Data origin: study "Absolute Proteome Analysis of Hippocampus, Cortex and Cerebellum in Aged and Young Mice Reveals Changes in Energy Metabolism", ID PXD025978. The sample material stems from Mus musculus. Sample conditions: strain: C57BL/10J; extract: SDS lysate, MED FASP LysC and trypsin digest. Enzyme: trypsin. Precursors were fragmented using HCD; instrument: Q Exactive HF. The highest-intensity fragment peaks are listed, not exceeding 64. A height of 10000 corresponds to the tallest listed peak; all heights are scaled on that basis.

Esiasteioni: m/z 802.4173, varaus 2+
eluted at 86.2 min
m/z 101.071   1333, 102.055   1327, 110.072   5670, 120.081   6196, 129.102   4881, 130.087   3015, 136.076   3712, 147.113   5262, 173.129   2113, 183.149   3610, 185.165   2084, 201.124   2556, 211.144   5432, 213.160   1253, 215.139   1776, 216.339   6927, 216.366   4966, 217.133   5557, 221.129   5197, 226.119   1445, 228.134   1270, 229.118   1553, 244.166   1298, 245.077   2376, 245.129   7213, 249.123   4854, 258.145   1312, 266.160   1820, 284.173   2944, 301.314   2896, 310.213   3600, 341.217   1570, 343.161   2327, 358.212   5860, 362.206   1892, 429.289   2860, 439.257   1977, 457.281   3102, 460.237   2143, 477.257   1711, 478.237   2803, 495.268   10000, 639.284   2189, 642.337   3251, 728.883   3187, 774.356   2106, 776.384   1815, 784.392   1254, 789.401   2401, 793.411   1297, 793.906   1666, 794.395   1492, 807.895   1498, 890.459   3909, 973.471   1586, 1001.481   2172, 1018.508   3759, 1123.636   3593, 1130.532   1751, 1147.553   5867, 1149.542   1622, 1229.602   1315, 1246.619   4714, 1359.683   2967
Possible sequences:
- FPLVEQTFFPNHK (0.99)
Modifications: none
Mass error: +0.4 ppm
Order taken from the database: P10-N11
Fragment matches: 147.113 -> y1; 284.173 -> y2; 495.268 -> y4; 642.337 -> y5; 789.401 -> y6; 890.459 -> y7; 1018.508 -> y8; 1147.553 -> y9; 1246.619 -> y10; 728.883 -> y12++; 245.129 -> b2; 358.212 -> b3; 457.281 -> b4; 129.102 -> y1-H2O; 130.087 -> y1-NH3; 266.160 -> y2-H2O; 477.257 -> y4-H2O; 478.237 -> y4-NH3; 1001.481 -> y8-NH3; 1130.532 -> y9-NH3; 1229.602 -> y10-NH3; 217.133 -> a2; 429.289 -> a4; 793.411 -> prec-H2O++; 793.906 -> prec-NH3++; 183.149 -> PL-CO internal; 185.165 -> LV-CO internal; 201.124 -> VE-CO internal; 211.144 -> PL internal; 213.160 -> LV internal; 221.129 -> TF-CO internal; 229.118 -> VE internal; 249.123 -> TF internal; 310.213 -> PLV internal; 439.257 -> PLVE internal; 101.071 -> immonium Q; 102.055 -> immonium E; 110.072 -> immonium H; 120.081 -> immonium F